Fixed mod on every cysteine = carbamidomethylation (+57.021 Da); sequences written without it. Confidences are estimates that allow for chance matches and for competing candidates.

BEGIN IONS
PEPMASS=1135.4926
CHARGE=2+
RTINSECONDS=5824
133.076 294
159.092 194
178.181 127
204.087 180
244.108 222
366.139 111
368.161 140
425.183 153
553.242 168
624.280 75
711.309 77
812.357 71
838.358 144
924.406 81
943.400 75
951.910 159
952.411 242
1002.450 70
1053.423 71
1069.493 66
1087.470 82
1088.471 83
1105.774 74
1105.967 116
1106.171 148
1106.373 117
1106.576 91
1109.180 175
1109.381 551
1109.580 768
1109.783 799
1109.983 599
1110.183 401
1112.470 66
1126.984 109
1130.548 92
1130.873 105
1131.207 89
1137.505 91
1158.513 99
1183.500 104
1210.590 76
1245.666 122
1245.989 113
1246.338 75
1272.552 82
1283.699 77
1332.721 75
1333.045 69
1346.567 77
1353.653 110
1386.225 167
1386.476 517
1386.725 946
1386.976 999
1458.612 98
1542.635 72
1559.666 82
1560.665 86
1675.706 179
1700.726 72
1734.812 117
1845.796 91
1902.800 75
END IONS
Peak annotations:
m/z 159.092: imm W
m/z 368.161: y2
m/z 425.183: y3
m/z 553.242: y4
m/z 624.280: y5
m/z 711.309: y6
m/z 812.357: y7
m/z 924.406: b8
m/z 1087.470: b9
m/z 1088.471: b9 iso1
m/z 1112.470: y10
m/z 1126.984: prec-17^2
m/z 1158.513: b10
m/z 1183.500: y11
m/z 1272.552: b11
m/z 1346.567: y12
m/z 1458.612: b13
m/z 1542.635: b14-17
m/z 1559.666: b14
m/z 1560.665: b14 iso1
m/z 1845.796: b17
m/z 1902.800: b18
Possible identities:
1. IFNFGTDEYANDATSAQGWY - 0.99
Chemical formula: C103H136N24O35 | Calculated mass: 2268.9600 Da | Precursor error: +4.7 ppm | Bonds covered: 10 of 19 | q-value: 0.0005 | Termini: one end was not made by the enzyme

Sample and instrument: Proteolysis was carried out with trypsin. The mass spectrometer used was Orbitrap Fusion Lumos, with HCD as the fragmentation method.